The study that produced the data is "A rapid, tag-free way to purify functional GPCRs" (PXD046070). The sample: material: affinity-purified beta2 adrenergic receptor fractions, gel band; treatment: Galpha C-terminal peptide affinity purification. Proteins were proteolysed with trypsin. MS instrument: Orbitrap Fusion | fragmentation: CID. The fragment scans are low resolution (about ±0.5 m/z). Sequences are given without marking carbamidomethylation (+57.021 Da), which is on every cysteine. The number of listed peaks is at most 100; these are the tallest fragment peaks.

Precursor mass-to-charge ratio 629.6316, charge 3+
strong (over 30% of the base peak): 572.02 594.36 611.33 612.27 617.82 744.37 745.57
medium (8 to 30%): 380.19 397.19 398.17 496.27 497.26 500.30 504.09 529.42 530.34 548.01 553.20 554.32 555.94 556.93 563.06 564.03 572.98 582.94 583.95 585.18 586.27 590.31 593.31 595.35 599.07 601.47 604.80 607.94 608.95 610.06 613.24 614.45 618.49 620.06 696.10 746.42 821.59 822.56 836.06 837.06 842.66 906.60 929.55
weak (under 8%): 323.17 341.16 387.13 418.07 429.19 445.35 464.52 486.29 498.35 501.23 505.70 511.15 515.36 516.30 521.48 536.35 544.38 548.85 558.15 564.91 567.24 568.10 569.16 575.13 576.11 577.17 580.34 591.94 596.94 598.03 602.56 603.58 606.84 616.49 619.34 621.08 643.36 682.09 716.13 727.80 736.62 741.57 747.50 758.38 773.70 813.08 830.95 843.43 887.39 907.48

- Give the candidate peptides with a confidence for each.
  1. LLCEDLPGTEDFVGHQG [0.90]

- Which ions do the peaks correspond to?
  y(3) 341.16
y(4)-H2O or y(7) 2+ 380.19
b(3) 387.13
b(9) 2+ 500.30
y(11) 2+ 572.02
b(12) 2+ 696.10
b(6) 744.37
b(13) 2+ 745.57
b(15) 2+ 842.66
b(16) 2+ 906.60

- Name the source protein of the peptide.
  Beta-2 adrenergic receptor (ADRB2, A0A0D9SEC3, Chlorocebus sabaeus), residues 378 to 394.

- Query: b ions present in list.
  b3, b6, b9, b12, b13, b15 and b16.